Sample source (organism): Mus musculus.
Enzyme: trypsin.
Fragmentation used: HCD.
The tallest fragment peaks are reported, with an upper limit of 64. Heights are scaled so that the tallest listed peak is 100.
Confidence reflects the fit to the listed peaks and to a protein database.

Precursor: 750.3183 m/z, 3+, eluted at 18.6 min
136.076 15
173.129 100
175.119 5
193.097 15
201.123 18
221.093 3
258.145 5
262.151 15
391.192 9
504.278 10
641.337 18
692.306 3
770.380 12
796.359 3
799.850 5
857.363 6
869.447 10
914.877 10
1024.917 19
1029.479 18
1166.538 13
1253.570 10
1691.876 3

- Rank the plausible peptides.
  SIGYDDTDESHC[Carbamidomethyl]VEHIESR (99%)

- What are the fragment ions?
  136.076 -> immonium Y, 173.129 -> a2+, 175.119 -> y1+, 193.097 -> internal GY-CO, 201.123 -> b2+, 221.093 -> internal GY, 258.145 -> b3+, 262.151 -> y2+, 391.192 -> y3+, 504.278 -> y4+, 641.337 -> y5+, 770.380 -> y6+, 799.850 -> y13++, 857.363 -> y14++, 869.447 -> y7+, 914.877 -> y15++, 1024.917 -> y17++, 1029.479 -> y8+, 1166.538 -> y9+, 1253.570 -> y10+

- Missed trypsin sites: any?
  No missed sites.

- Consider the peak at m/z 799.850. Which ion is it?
  You are looking at y13++ at m/z 799.850, which corresponds to the last 13 residues (TDESHCVEHIESR), charge 2+.

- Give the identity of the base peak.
  m/z 173.129 is due to a2+, that is, the first 2 residues (SI), charge 1+, minus CO.

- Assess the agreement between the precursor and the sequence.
  The calculated m/z is 750.3186, so the error is -0.3 ppm.